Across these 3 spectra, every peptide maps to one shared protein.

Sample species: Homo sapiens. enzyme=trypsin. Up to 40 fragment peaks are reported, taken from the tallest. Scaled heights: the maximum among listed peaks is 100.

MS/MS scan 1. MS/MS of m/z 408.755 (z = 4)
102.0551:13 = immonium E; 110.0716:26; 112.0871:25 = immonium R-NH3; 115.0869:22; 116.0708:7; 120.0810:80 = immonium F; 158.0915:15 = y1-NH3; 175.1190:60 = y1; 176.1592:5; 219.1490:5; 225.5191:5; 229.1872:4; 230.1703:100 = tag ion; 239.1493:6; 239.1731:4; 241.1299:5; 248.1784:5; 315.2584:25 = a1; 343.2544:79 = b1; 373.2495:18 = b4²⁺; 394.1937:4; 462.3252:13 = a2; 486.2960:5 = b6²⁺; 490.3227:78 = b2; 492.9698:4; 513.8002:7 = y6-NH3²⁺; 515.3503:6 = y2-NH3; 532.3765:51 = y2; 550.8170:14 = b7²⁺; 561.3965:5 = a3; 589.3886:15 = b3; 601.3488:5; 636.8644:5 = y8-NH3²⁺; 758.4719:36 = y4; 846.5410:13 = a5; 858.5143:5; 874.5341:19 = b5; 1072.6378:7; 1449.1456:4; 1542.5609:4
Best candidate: (+229.16)-LFVREPEK(+229.16)R
Probability correct: 0.99

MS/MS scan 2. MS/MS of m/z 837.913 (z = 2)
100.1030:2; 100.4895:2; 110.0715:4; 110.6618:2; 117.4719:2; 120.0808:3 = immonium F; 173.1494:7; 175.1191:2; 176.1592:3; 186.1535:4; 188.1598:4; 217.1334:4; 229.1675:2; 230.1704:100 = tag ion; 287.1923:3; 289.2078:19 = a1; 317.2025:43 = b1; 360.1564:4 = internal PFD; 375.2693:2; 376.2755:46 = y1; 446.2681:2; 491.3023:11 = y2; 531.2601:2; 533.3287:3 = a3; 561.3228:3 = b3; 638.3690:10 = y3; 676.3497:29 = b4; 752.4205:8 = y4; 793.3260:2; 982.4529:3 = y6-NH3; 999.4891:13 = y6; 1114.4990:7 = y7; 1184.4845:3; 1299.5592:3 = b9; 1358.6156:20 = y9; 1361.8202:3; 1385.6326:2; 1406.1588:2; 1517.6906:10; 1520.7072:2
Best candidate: (+229.16)-SPFDC(+57.02)SNFDK(+229.16)
Probability correct: 0.99

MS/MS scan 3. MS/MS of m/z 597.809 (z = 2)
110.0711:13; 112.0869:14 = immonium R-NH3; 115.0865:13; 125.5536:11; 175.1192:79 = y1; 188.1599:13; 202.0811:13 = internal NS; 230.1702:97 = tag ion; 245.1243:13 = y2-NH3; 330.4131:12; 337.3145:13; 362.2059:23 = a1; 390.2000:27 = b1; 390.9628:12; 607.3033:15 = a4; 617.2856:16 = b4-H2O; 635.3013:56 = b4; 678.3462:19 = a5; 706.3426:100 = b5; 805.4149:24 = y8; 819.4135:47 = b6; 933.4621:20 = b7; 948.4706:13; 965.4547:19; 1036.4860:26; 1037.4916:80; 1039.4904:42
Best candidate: (+229.16)-C(+57.02)TGSAINSR
Probability correct: 0.98

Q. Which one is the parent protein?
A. Protein kinase C theta type (PRKCQ, Q04759).

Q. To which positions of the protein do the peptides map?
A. CTGSAINSR (209-217), LFVREPEKR (613-621), SPFDCSNFDK (657-666).

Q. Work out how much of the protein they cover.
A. Sequence coverage is 4% (28 of 706 residues).